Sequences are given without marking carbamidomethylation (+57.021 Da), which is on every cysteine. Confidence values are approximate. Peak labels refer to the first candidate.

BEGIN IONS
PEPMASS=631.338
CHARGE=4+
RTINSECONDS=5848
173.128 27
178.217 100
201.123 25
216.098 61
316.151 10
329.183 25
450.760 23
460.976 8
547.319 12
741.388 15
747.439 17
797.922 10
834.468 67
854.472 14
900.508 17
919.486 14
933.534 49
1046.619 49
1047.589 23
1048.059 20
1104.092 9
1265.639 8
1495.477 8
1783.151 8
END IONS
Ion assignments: [(900.508, "y6"), (450.760, "y6^2"), (741.388, "y11^2"), (797.922, "y12^2"), (854.472, "y13^2"), (1104.092, "y18^2"), (201.123, "b2"), (316.151, "b3"), (173.128, "a2")]
Peptide candidates:
* SLDLSGLELLSEHLDPK[+114.0429]LLCR | probable
Mods: a diglycine remnant of ubiquitin on K17 | Elemental formula: C109H184N30O36S | Calculated monoisotopic mass: 2521.3210 Da | Explained intensity: 24% | Protein match: Leucine-rich repeat and WD repeat-containing protein 1 (LRWD1, Q9UFC0) | Protein's organism: Homo sapiens | Measured neutral mass: 2521.323 Da | Residues the ladder does not order: S1-L2, L4-E8, S11-D15, P16-R21

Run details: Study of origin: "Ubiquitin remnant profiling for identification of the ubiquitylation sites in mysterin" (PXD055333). The sample originates from Homo sapiens. Recorded for this sample: strain: HEK293T; material: cells; genotype: mysterin RING finger mutant (H4014N) overexpression; extract: K-ε-GG ubiquitin remnant peptide enrichment. The sample was digested using trypsin. Precursors were fragmented using HCD; instrument: Orbitrap Fusion Lumos.